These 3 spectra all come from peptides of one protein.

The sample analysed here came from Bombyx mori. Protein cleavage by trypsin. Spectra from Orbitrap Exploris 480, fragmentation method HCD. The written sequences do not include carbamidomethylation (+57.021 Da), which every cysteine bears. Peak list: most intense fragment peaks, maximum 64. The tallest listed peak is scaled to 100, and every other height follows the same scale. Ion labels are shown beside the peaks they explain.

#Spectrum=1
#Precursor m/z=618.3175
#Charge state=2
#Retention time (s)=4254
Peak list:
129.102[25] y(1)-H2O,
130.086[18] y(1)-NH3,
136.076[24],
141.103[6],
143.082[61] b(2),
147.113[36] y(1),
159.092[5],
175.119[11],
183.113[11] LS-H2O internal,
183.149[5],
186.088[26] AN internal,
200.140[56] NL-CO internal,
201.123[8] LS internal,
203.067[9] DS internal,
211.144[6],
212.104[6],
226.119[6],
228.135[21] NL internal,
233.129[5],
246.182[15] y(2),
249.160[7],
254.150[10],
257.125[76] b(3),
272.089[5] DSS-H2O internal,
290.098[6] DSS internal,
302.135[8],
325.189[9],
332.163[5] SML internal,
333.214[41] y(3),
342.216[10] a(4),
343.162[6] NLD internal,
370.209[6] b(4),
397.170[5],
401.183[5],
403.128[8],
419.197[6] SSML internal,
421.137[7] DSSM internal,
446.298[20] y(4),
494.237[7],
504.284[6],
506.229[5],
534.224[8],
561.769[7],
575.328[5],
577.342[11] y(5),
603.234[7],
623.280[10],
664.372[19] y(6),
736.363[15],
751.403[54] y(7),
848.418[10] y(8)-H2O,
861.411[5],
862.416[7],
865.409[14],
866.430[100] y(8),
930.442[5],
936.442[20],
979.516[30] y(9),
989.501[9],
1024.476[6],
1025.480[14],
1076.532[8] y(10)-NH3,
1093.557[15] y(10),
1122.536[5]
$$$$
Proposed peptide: AANLDSSMLSVK (confidence 99%)

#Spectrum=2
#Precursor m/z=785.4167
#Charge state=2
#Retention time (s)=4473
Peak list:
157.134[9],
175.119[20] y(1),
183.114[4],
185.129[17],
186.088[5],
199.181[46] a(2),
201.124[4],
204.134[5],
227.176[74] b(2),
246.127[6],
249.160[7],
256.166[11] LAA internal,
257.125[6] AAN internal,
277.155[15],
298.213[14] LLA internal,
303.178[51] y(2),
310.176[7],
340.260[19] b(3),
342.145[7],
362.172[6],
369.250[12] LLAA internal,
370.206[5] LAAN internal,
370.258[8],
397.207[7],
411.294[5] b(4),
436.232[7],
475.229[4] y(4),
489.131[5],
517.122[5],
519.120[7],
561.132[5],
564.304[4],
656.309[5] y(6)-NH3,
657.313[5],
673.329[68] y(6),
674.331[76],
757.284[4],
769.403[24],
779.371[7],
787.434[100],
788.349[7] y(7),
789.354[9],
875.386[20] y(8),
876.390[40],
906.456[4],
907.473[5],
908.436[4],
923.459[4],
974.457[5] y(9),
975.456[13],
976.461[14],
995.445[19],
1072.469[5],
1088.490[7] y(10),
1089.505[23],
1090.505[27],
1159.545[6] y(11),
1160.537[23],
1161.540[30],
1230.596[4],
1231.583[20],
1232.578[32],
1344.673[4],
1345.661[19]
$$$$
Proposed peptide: ILLAANVSDPTGDQR (confidence 99%)

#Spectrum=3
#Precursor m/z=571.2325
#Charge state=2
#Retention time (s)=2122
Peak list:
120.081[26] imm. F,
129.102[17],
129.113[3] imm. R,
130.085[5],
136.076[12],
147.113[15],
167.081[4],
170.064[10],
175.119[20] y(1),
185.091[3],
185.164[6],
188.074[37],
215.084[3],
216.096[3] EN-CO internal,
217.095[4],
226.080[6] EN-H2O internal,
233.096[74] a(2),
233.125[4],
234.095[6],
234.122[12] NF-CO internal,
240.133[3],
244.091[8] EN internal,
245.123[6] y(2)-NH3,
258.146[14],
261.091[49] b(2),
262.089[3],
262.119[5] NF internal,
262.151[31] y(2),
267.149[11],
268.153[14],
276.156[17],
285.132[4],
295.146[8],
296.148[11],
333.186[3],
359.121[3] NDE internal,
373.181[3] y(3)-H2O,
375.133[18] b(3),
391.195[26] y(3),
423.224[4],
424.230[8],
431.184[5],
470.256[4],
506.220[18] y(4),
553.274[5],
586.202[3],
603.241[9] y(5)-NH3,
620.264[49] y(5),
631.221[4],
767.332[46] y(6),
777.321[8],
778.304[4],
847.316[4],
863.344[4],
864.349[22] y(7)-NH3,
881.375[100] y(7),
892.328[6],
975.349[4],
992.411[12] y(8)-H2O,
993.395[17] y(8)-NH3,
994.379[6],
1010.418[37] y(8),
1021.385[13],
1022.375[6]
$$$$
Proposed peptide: MENFNDESR (confidence 99%)

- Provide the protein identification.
  Replication protein A subunit (BmRPA1, Q5TLD3).

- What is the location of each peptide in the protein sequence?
  AANLDSSMLSVK (150-161), ILLAANVSDPTGDQR (494-508), MENFNDESR (558-566).

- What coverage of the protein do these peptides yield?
  Out of 598 residues, 36; that is 6%.